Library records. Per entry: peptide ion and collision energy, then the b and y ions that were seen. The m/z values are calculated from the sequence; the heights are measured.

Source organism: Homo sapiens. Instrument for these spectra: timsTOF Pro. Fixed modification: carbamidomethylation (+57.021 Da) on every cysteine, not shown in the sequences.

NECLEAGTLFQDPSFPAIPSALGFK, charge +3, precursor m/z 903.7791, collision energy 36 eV
#1 244.093 33 <b2>
#2 294.181 22 <y2>
#3 351.203 23 <y3>
#4 360.208 29 <y7++>
#5 404.123 29 <b3>
#6 416.750 24 <y8++>
#7 464.287 11 <y4>
#8 500.795 58 <y10++>
#9 517.208 58 <b4>
#10 574.329 33 <y11++>
#11 622.356 6 <y6>
#12 646.250 42 <b5>
#13 666.372 47 <y13++>
#14 717.287 14 <b6>
#15 719.409 100 <y7>
#16 723.885 47 <y14++>
#17 774.309 25 <b7>
#18 787.914 35 <y15++>
#19 832.493 6 <y8>
#20 861.448 37 <y16++>
#21 875.356 31 <b8>
#22 903.530 13 <y9>
#23 917.991 26 <y17++>
#24 968.514 24 <y18++>
#25 988.440 22 <b9>
#26 997.025 20 <y19++>
#27 1000.583 58 <y10>
#28 1032.544 24 <y20++>
#29 1097.065 14 <y21++>
#30 1135.509 16 <b10>
#31 1147.651 14 <y11>
#32 1233.622 19 <y23++>
#33 1234.683 12 <y12>
#34 1263.567 43 <b11>
#35 1331.736 33 <y13>
#36 1378.594 7 <b12>

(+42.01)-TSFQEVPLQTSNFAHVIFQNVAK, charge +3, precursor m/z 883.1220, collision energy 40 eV
#1 317.218 59 <y3>
#2 378.166 51 <b3>
#3 410.240 22 <y7++>
#4 431.261 10 <y4>
#5 506.225 60 <b4>
#6 528.303 41 <y9++>
#7 559.320 66 <y5>
#8 635.267 62 <b5>
#9 637.356 11 <y11++>
#10 706.388 31 <y6>
#11 734.336 27 <b6>
#12 737.894 41 <y13++>
#13 788.418 35 <y14++>
#14 819.472 20 <y7>
#15 831.388 79 <b7>
#16 852.447 18 <y15++>
#17 865.413 9 <b15++>
#18 918.541 55 <y8>
#19 957.515 78 <y17++>
#20 1007.049 100 <y18++>
#21 1055.600 10 <y9>
#22 1071.571 49 <y19++>
#23 1072.531 10 <b9>
#24 1126.637 10 <y10>
#25 1209.134 24 <y21++>
#26 1215.608 10 <b21++>
#27 1260.611 48 <b11>
#28 1387.748 23 <y12>

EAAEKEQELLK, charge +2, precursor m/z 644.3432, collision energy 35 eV
#1 201.087 46 <b2>
#2 260.197 45 <y2>
#3 272.124 71 <b3>
#4 373.281 41 <y3>
#5 401.167 51 <b4>
#6 502.324 25 <y4>
#7 630.382 66 <y5>
#8 658.304 9 <b6>
#9 759.425 92 <y6>
#10 786.363 8 <b7>
#11 887.520 100 <y7>
#12 915.405 40 <b8>
#13 1016.562 23 <y8>
#14 1028.490 35 <b9>
#15 1087.599 50 <y9>
#16 1141.573 18 <b10>

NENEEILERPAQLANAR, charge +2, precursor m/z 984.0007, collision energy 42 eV
#1 244.093 100 <b2>
#2 487.178 32 <b4>
#3 544.320 97 <y5>
#4 729.305 75 <b6>
#5 840.469 32 <y8>

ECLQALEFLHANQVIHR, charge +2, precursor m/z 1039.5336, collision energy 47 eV
#1 290.081 66 <b2>
#2 312.178 48 <y2>
#3 403.165 51 <b3>
#4 425.262 84 <y3>
#5 524.330 54 <y4>
#6 531.223 14 <b4>
#7 602.260 79 <b5>
#8 652.389 30 <y5>
#9 715.344 13 <b6>
#10 766.432 83 <y6>
#11 837.469 55 <y7>
#12 844.387 60 <b7>
#13 974.528 100 <y8>
#14 991.455 53 <b8>
#15 1087.612 30 <y9>
#16 1104.539 26 <b9>
#17 1241.598 47 <b10>
#18 1312.635 54 <b11>
#19 1363.723 71 <y11>
#20 1426.678 13 <b12>
#21 1547.844 25 <y13>

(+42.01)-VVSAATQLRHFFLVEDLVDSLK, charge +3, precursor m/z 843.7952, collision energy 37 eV
#1 328.187 60 <b3>
#2 571.309 49 <b6>
#3 699.367 52 <b7>
#4 700.378 38 <b12++>
#5 806.454 100 <b14++>
#6 812.451 71 <b8>
#7 859.467 45 <y14++>
#8 916.009 47 <y15++>
#9 980.039 77 <y16++>
#10 1101.599 58 <y19++>
#11 1135.594 11 <b20++>
#12 1192.136 44 <b21++>
#13 1194.650 57 <y21++>

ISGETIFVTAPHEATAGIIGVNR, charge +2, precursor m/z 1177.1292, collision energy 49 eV
#1 388.230 66 <y3>
#2 445.252 100 <y4>
#3 488.235 76 <b5>
#4 558.336 21 <y5>
#5 601.319 57 <b6>
#6 671.420 23 <y6>
#7 728.441 55 <y7>
#8 748.388 68 <b7>
#9 799.478 10 <y8>
#10 847.456 100 <b8>
#11 900.526 80 <y9>
#12 948.504 75 <b9>
#13 971.563 44 <y10>
#14 1019.541 35 <b10>
#15 1100.606 78 <y11>
#16 1237.665 10 <y12>
#17 1253.652 46 <b12>
#18 1334.718 47 <y13>
#19 1405.755 22 <y14>

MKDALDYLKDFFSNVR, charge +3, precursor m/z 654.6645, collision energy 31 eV
#1 475.262 61 <y4>
#2 506.764 100 <y8++>
#3 563.306 99 <y9++>
#4 622.331 46 <y5>
#5 644.838 58 <y10++>
#6 769.399 61 <y6>
#7 794.412 84 <y13++>
#8 851.925 85 <y14++>
#9 884.426 29 <y7>
#10 915.973 14 <y15++>
#11 1012.521 35 <y8>
#12 1125.605 31 <y9>

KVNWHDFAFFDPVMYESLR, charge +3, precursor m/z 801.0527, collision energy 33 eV
#1 399.694 58 <y6++>
#2 497.755 54 <y8++>
#3 499.746 57 <b8++>
#4 504.278 72 <y4>
#5 573.280 77 <b9++>
#6 646.814 28 <b10++>
#7 665.352 11 <b5>
#8 667.341 56 <y5>
#9 704.328 70 <b11++>
#10 752.854 100 <b12++>
#11 798.381 46 <y6>
#12 802.388 28 <b13++>
#13 867.909 53 <b14++>
#14 897.450 49 <y7>
#15 994.503 13 <y8>
#16 998.484 53 <b8>
#17 1109.530 11 <y9>
#18 1137.028 93 <y18++>
#19 1145.553 41 <b9>
#20 1256.598 42 <y10>

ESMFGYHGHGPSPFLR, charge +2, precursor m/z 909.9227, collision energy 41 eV
#1 348.122 36 <b3>
#2 495.191 27 <b4>
#3 715.276 48 <b6>
#4 716.409 12 <y6>
#5 773.430 15 <y7>
#6 852.334 31 <b7>
#7 910.489 100 <y8>
#8 967.511 45 <y9>
#9 1103.436 38 <b10>
#10 1104.570 48 <y10>

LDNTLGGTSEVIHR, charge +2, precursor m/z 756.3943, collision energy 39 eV
#1 229.118 41 <b2>
#2 312.178 19 <y2>
#3 343.161 44 <b3>
#4 425.262 22 <y3>
#5 444.209 27 <b4>
#6 524.330 33 <y4>
#7 557.293 23 <b5>
#8 614.314 4 <b6>
#9 653.373 20 <y5>
#10 740.405 46 <y6>
#11 841.453 13 <y7>
#12 898.474 22 <y8>
#13 955.496 100 <y9>
#14 1068.580 30 <y10>
#15 1169.627 16 <y11>

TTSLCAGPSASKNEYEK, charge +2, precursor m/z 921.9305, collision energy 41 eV
#1 276.155 99 <y2>
#2 290.135 67 <b3>
#3 439.219 100 <y3>
#4 563.249 35 <b5>
#5 568.261 38 <y4>
#6 634.286 77 <b6>
#7 682.304 32 <y5>
#8 691.308 93 <b7>
#9 810.399 84 <y6>
#10 897.431 30 <y7>
#11 968.468 14 <y8>
#12 1152.553 14 <y10>
#13 1161.557 71 <b12>
#14 1209.575 14 <y11>
#15 1280.612 30 <y12>

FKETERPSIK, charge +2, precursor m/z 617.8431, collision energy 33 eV
#1 276.171 32 <b2>
#2 405.213 37 <b3>
#3 444.282 43 <y4>
#4 506.261 100 <b4>
#5 600.383 67 <y5>
#6 729.425 52 <y6>
#7 791.405 22 <b6>
#8 830.473 62 <y7>
#9 888.457 48 <b7>
#10 959.516 74 <y8>
#11 1087.611 26 <y9>
#12 1088.573 11 <b9>